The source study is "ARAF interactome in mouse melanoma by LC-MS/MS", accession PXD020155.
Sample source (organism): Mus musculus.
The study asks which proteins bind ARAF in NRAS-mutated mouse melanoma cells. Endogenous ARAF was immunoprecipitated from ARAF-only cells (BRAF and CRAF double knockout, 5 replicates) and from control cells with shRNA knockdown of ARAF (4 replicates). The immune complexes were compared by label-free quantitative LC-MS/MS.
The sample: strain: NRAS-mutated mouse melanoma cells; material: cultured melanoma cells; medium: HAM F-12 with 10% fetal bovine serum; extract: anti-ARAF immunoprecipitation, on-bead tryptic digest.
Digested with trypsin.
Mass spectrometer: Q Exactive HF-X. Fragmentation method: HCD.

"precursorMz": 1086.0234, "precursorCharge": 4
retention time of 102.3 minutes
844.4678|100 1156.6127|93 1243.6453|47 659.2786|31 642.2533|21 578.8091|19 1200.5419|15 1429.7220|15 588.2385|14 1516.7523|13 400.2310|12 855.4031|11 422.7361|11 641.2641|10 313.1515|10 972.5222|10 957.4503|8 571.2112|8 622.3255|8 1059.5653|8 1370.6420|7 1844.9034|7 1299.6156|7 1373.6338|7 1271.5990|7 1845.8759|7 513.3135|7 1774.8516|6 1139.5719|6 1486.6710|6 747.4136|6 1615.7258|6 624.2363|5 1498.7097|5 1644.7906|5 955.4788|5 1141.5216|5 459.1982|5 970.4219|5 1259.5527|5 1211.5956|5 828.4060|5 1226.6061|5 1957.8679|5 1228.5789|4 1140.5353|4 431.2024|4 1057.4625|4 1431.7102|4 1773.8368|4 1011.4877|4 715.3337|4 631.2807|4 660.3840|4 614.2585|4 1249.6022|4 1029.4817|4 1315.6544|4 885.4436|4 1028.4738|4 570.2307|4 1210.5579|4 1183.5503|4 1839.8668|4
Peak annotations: y3 at 400.2310; y4 at 513.3135; y5 at 660.3840; y6 at 747.4136; y7 at 844.4678; y7++ at 422.7361; y8 at 972.5222; y9 at 1059.5653; y10 at 1156.6127; y10++ at 578.8091; y11 at 1243.6453; y11++ at 622.3255; y12 at 1429.7220; y13 at 1516.7523; y15 at 1773.8368; y16 at 1844.9034; b4 at 459.1982; b5 at 588.2385; b6 at 659.2786; b8 at 855.4031; b9 at 970.4219; b10 at 1057.4625; b12 at 1259.5527; b15 at 1486.6710; b16 at 1615.7258; b19 at 1957.8679; y10-NH3 at 1139.5719; y11-NH3 at 1226.6061; b5-H2O at 570.2307; b5-NH3 at 571.2112; b6-H2O at 641.2641; b6-NH3 at 642.2533; a4 at 431.2024; a6 at 631.2807; int(PSQ) at 313.1515; y15 M+1 at 1774.8516
Assignment: TGNWEAPVDSTTGGLEQDVAQLNIAEQSWSPSQPSFLQPR
Estimated probability: 99%
Calculated monoisotopic mass: 4340.0622 Da
Mass error: +0.5 ppm
Bond coverage: 23 of 39
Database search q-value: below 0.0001
Species: Mus musculus
Order taken from the database: T1-W4, P7-V8, G13-L15, Q17-V19, A20-I24, E26-Q27, Q38-R40